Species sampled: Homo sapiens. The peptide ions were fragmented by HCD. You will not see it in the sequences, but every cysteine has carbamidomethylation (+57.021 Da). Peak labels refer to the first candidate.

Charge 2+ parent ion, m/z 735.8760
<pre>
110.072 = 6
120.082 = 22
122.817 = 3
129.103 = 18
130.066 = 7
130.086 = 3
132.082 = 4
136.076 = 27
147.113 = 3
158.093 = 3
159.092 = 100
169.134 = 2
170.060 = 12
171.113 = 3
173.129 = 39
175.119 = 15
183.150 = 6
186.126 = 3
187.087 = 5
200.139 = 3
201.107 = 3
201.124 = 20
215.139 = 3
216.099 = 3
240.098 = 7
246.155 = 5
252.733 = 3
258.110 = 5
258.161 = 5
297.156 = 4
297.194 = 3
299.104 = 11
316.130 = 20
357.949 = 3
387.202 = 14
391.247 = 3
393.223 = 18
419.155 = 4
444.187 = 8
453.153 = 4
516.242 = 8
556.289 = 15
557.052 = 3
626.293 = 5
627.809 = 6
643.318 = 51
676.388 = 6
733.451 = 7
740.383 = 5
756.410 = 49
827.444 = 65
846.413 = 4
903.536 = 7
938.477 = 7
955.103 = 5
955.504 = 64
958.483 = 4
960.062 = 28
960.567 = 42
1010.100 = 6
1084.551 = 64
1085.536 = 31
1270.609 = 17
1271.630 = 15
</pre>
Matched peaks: 175.119 = y1 | 246.155 = y2 | 393.223 = y3 | 556.289 = y4 | 643.318 = y5 | 756.410 = y6 | 827.444 = y7 | 955.504 = y8 | 1084.551 = y9 | 1270.609 = y10 | 201.124 = b2 | 387.202 = b3 | 516.242 = b4 | 158.093 = y1-NH3 | 938.477 = y8-NH3 | 626.293 = b5-H2O | 173.129 = a2 | 240.098 = internal-EQ-H2O | 258.110 = internal-EQ | 316.130 = internal-WE | 444.187 = internal-WEQ | 120.082 = imm F | 136.076 = imm Y | 159.092 = imm W
Ranking:
- SLWEQALSYFAR (0.99)
Modifications: none | Backbone bonds with an ion: 10 of 11 | Source protein: Vacuolar protein sorting-associated protein 11 homolog (VPS11, Q9H270) | Protein positions: 718-729 | Taxon: Homo sapiens | Precursor neutral mass: 1469.737 Da